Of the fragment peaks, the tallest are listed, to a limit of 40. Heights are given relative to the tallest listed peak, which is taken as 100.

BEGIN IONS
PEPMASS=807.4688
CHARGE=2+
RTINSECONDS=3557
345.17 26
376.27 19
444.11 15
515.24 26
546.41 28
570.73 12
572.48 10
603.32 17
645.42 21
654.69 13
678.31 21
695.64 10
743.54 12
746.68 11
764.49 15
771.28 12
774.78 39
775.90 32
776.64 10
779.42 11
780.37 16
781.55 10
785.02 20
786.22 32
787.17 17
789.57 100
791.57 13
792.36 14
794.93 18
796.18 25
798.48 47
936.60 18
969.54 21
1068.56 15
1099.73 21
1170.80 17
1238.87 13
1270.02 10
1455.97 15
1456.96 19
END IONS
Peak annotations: 345.17 -> b1; 376.27 -> y1; 444.11 -> b2; 515.24 -> b3; 546.41 -> y2; 645.42 -> y3; 678.31 -> b4; 791.57 -> y4-NH3; 798.48 -> parent-H2O^2; 936.60 -> y5; 969.54 -> b6; 1068.56 -> b7; 1099.73 -> y6; 1170.80 -> y7; 1238.87 -> b8
Putative peptide: (tmt)-DVAYQYVK(ac)K(tmt) (prob. 0.99)
Modifications: a TMT 6/10/11-plex tag on the N-terminus, acetylation on K8 and a TMT 6/10/11-plex tag on K9
Molecular formula: C70[13C]8H122N14[15N]2O20
Taxon: Homo sapiens
Neutral mass: 1612.923 Da

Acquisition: The analysed material came from Homo sapiens. Sample details: material: cells; health: high grade serous ovarian cancer; extract: acetyl-lysine peptide enrichment (acetylome); multiplexed conditions: cell line pairs (platinum-sensitive and resistant), carboplatin 8 h, 24 h or vehicle, plus bridge channel. The digestion used trypsin. Instrument = Orbitrap Fusion; fragmentation = CID. Fragment m/z values are accurate only to about 0.5.